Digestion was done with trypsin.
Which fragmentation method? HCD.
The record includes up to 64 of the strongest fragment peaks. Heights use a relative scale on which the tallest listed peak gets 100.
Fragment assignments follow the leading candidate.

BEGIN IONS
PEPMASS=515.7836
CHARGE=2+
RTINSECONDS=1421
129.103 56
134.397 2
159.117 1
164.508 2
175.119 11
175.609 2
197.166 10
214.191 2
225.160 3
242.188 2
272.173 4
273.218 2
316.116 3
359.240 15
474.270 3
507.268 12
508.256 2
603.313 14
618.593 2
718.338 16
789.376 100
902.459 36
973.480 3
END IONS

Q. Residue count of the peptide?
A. Its length is 9 residues.

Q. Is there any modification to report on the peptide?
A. No, none.

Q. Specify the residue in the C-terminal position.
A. R, arginine.

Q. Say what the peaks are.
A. {"y1": 175.119, "a2": 214.191, "b2-NH3": 225.160, "b2": 242.188, "int ADE": 316.116, "y3": 359.240, "y4": 474.270, "parent-NH3^2+": 507.268, "y5": 603.313, "y6": 718.338, "y7": 789.376, "y8": 902.459}

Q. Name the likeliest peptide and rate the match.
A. KIADEDALR [very strong]

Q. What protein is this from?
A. E3 ubiquitin-protein ligase BRE1B (RNF40, O75150), residues 720 to 728.

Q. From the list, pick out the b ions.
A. b2.